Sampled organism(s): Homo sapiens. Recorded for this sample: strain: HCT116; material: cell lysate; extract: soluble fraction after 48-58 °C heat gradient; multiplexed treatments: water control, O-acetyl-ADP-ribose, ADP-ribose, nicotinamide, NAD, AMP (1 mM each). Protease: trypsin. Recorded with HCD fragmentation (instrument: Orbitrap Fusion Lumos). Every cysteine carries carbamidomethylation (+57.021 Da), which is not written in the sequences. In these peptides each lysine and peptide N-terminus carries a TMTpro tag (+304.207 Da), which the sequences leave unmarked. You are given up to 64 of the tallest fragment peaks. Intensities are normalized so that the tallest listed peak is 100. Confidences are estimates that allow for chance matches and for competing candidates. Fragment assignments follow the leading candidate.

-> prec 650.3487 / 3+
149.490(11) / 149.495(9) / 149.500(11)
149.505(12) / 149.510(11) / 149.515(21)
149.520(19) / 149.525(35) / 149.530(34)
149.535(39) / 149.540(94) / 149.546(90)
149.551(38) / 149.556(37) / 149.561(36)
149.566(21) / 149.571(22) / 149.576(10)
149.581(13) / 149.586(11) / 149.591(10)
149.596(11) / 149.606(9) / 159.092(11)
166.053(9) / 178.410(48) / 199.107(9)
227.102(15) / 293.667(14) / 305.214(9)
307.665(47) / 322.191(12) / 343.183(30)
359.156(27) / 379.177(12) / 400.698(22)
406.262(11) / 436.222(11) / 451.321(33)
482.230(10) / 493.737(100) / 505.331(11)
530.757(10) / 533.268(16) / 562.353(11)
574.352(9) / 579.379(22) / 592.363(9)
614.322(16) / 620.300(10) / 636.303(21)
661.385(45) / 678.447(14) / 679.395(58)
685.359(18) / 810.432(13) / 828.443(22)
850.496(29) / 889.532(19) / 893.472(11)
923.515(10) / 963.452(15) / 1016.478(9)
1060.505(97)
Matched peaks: 493.737 b6++, 307.665 b3++, 451.321 y1, 343.183 b4++, 850.496 y5, 579.379 y2, 636.303 b9++, 685.359 b4, 614.322 b3, 678.447 y3, 436.222 b5++, 159.092 immonium W, 562.353 y2-NH3, 305.214 cleaved tag
Best match: DGHAWDIGDVQK (prob. 99%)
Modified residues: only the fixed ones
Precursor error: -2.9 ppm
Source protein: NACHT, LRR and PYD domains-containing protein 7 (NLRP7, Q8WX94)
Order not fixed by the main ion series: D1-H3, G8-D9